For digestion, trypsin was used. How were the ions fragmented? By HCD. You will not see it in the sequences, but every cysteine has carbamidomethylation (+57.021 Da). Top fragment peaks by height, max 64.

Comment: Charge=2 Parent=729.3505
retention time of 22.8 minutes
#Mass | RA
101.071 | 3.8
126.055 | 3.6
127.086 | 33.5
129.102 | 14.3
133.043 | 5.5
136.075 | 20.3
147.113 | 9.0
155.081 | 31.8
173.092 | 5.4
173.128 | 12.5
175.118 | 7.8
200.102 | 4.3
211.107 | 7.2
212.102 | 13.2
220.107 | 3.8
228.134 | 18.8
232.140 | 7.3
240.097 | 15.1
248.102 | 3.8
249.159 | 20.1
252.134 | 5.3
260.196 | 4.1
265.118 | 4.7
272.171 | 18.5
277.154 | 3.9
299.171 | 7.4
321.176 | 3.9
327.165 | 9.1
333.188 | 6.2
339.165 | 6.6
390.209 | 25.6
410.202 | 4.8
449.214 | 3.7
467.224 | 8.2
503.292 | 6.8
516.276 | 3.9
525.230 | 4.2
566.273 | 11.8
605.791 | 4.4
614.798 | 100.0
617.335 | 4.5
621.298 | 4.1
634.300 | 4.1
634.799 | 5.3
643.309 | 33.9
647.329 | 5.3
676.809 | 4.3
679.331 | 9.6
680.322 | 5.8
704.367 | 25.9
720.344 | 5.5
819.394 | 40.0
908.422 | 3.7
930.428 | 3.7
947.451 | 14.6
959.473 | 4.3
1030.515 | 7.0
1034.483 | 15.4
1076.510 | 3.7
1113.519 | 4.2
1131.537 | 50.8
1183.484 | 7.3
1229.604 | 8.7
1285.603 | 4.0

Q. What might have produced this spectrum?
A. ATGPPSQN(deam)SNIGTGR [near certain, 99%]

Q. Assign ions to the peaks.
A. y1+ (175.12), y2+ (232.14), y3+ (333.19), y4+ (390.21), y5+ (503.29), y6+ (617.34), y7+ (704.37), y8+ (819.39), y8++ (410.20), y9+ (947.45), y10+ (1034.48), y11+ (1131.54), y11++ (566.27), y12++ (614.80), y13+ (1285.60), y13++ (643.31), b2+ (173.09), b4+ (327.17), y9-NH3+ (930.43), y11-H2O+ (1113.52), y12-H2O++ (605.79), y13-H2O++ (634.30), y13-NH3++ (634.80), b2-H2O+ (155.08), b3-H2O+ (212.10), b7-H2O+ (621.30), a4+ (299.17), parent-H2O++ (720.34), internal-NI (228.13), internal-GPP (252.13), internal-GPPS (339.17), internal-PPSQN(deam) (525.23), immonium Q (101.07)

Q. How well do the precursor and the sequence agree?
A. Since the calculated m/z is 729.3526, the error works out to -2.9 ppm.

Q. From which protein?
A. G patch domain-containing protein 8 (GPATCH8, Q9UKJ3), residues 1060 to 1074.